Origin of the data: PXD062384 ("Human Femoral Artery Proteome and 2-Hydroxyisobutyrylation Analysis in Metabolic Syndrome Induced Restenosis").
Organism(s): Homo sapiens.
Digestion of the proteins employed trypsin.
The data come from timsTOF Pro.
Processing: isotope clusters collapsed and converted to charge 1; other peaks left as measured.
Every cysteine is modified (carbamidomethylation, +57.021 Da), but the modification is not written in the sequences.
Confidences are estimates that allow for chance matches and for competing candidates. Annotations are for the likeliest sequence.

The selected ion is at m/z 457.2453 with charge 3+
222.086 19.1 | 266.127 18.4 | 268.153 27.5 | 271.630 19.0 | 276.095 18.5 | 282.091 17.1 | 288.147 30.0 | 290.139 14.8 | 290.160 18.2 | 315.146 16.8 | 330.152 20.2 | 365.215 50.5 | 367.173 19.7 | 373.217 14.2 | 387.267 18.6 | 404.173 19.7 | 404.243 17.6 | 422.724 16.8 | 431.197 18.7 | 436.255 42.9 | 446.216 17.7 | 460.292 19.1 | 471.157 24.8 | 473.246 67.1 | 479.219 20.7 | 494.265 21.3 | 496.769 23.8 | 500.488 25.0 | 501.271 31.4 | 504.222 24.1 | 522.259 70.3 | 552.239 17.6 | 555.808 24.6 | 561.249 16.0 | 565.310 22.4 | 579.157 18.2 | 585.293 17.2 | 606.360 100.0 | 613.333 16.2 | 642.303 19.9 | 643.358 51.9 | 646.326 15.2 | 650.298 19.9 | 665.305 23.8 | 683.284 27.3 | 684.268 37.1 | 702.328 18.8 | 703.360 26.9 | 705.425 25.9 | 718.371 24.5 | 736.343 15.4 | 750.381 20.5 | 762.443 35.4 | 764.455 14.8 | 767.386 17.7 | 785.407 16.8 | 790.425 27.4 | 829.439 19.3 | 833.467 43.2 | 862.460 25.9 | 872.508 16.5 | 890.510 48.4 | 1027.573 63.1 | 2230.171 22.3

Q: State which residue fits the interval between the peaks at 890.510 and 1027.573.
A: The match is histidine (H): gap 137.063, residue mass 137.059.

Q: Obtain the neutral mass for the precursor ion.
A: 1368.714 Da [(m/z − 1.00728) × 3].

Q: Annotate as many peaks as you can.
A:
y3 365.215
internal THQ 367.173
y8-NH3++ 373.217
y4 436.255
y11-H2O++ 555.808
y6 606.360
y12++ 613.333
b7 665.305
y7 705.425
y8 762.443
y9 890.510
y10 1027.573

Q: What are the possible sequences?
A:
1. SGPTHQGVGLAFAK | 0.99

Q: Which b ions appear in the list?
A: b7.

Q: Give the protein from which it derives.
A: Cartilage oligomeric matrix protein (COMP, P49747), residues 159 to 172.